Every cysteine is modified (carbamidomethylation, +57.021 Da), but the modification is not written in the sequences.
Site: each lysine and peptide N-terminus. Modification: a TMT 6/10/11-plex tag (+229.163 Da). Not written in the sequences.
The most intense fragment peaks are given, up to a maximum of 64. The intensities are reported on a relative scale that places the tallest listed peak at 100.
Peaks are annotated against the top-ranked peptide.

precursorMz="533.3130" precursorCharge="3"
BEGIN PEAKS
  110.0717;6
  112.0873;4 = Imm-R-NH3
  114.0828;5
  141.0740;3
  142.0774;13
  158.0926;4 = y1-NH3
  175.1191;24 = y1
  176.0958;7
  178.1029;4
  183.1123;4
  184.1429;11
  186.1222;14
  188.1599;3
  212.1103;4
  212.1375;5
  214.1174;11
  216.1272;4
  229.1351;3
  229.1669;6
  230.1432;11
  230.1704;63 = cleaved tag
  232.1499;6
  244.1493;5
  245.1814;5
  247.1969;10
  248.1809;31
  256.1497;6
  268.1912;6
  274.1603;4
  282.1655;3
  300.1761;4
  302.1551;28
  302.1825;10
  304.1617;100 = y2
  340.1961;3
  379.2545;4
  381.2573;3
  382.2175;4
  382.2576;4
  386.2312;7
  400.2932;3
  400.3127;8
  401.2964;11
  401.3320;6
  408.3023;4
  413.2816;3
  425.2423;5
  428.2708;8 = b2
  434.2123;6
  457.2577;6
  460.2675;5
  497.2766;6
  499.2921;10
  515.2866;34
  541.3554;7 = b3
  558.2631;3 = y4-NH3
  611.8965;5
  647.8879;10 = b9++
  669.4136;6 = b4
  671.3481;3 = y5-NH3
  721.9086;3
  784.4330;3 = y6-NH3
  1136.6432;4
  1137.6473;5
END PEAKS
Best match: PTIQQLIRDER
ID confidence: very strong, 99%
Mods: only the fixed ones | Chemical formula: C66[13C]4H121N20[15N]O21 | Calculated monoisotopic mass: 1596.9150 Da | Error: +1.3 ppm | Share of listed intensity explained: 38% | Cleavages seen: 5 of 10 | Protein: Small ribosomal subunit protein uS12 (rpsL, P63200) | Location: 2-12 | Taxon: Synechococcus elongatus | Observed mass: 1596.917 Da | Order not fixed by the main ion series: P1-T2, Q5-D9

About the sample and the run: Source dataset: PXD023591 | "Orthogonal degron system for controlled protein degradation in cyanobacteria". The sample derives from Synechococcus elongatus PCC 7942 = FACHB-805. Conditions of this sample: strain: PCC 7942; method: TMT labelling, nanoLC-MS/MS Q Exactive HF-X, HCD DDA; mixed conditions: uninduced, 2 h induced, 4 h induced degron system (3 replicates each). Peptides were generated by digestion with trypsin.